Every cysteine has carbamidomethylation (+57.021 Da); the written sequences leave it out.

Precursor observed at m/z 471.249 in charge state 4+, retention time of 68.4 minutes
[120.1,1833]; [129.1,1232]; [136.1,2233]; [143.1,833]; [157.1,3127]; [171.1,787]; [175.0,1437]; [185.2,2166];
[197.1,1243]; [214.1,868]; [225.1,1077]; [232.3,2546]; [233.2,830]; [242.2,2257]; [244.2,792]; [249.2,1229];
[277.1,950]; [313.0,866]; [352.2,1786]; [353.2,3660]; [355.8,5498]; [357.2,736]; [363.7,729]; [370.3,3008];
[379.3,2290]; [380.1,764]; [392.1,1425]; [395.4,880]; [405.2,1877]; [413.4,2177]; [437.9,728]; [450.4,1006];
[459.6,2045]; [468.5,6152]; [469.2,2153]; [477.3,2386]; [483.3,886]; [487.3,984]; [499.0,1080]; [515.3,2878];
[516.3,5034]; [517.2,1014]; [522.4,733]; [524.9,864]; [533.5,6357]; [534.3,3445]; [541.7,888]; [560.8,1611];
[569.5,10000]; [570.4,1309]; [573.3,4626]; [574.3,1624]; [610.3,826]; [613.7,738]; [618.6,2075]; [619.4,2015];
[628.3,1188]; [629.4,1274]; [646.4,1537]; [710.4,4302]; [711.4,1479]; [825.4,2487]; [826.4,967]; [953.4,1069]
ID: QLQYLVALQDHGHFGR - confident, 99%
Elemental formula: C85H128N26O23
Explained intensity: 55%
Cleavages seen: 12 of 15
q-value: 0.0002
Precursor neutral mass: 1880.967 Da
Order not fixed by the main ion series: Q1-L2, Y4-L5, A7-L8
Peaks accounted for: y10++ (569.5), y6++ (355.8), y4 (516.3), y5 (573.3), y6 (710.4), y1-H2O (157.1), b3 (370.3), b4-H2O (515.3), y2 (232.3), y7 (825.4), y8++ (477.3), y3 (379.3), b2 (242.2), Imm-Y (136.1), Imm-F (120.1), b3-H2O (352.2), y5 M+1 (574.3), b5 (646.4), y6 M+1 (711.4), y1 (175.0), b5-NH3 (629.4), b5-H2O (628.3), b2-NH3 (225.1), y8 (953.4), y4 M+1 (517.2), y7 M+1 (826.4), y2-H2O or a2 (214.1), y3 M+1 (380.1)

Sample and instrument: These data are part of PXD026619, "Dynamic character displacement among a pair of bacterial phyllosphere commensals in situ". Species listed for the study: Rhizobium sp. Leaf68 and Sphingomonas sp. Leaf257. Protease for the digest: trypsin. Measured on Orbitrap Fusion (HCD). Expect fragment mass errors of up to 0.5 m/z.